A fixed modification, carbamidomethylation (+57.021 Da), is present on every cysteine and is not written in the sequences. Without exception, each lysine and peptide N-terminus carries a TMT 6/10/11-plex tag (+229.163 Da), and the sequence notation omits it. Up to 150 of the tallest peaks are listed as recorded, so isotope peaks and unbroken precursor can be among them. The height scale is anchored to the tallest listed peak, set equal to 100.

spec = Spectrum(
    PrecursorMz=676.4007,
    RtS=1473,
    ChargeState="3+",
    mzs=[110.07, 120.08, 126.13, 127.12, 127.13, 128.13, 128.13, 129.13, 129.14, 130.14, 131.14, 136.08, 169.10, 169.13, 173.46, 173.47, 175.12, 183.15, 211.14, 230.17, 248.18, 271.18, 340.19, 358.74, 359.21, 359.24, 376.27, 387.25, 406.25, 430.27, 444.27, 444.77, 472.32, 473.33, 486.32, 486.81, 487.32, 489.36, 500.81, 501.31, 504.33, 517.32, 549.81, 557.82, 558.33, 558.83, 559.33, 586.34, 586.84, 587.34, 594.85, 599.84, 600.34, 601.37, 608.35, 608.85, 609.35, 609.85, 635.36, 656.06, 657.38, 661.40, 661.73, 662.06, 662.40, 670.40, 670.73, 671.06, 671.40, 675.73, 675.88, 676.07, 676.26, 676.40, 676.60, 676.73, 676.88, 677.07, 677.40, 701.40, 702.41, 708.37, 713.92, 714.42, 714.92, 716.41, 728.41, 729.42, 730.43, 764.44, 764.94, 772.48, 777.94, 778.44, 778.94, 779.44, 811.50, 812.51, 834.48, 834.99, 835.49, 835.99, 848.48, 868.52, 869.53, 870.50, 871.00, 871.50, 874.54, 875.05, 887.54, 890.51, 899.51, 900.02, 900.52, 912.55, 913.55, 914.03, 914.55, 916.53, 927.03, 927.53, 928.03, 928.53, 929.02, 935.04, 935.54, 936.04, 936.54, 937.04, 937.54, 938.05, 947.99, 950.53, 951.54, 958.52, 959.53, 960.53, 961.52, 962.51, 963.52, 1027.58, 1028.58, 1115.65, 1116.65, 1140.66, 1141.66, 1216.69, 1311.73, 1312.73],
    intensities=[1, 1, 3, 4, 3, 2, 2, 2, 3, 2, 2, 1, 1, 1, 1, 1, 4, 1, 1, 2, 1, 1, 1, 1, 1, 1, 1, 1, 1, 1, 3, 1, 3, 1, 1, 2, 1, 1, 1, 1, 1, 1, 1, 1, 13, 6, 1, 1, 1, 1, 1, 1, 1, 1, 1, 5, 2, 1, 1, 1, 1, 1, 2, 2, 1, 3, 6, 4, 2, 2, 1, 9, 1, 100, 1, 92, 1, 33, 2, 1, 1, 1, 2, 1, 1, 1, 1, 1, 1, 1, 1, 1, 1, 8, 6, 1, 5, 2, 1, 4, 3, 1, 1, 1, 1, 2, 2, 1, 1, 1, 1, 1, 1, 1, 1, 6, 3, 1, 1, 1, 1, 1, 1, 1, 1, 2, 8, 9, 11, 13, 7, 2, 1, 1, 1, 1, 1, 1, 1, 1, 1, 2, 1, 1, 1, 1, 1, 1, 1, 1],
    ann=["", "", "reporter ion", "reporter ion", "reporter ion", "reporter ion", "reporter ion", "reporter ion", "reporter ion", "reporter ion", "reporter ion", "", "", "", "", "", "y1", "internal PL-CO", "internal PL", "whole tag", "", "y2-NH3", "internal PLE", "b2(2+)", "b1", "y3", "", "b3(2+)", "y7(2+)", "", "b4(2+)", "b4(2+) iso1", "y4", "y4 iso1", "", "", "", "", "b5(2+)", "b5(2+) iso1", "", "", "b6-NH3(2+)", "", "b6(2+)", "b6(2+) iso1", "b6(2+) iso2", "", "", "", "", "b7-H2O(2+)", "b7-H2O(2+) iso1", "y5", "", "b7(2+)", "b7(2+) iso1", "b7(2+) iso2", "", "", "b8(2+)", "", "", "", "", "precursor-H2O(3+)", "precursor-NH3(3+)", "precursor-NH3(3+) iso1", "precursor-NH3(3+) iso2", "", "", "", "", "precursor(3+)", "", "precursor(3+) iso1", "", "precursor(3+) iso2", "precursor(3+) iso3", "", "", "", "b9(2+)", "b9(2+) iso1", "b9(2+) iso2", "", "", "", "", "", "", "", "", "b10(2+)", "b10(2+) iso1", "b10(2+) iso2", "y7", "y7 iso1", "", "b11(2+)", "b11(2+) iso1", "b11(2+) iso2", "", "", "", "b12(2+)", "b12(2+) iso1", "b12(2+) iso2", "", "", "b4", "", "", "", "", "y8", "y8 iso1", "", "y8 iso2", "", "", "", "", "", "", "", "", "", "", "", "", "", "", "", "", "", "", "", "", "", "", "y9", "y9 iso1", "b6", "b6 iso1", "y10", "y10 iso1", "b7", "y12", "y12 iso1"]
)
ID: EKGNIDTPLELAIR (prob. 0.99)
Modified residues: only the fixed ones
Theoretical neutral mass: 2026.1828 Da
Error: -1.3 ppm
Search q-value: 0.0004
Protein: Phosphoketolase-like protein (CTHT_0017250, G0S2H5)
Protein positions: 739-752
Neutral mass: 2026.180 Da
Order not fixed by the main ion series: none

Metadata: The sample was obtained from Thermochaetoides thermophila. Sample details: strain: CGMCC 3.17990; material: mycelium; medium: CCM medium; time: 3 days growth; temperature: 30, 50 and 55 °C mixed in one TMT set; fraction: 2. Protease used: trypsin. The fragmentation method was HCD, and the measurements were made on Q Exactive Plus.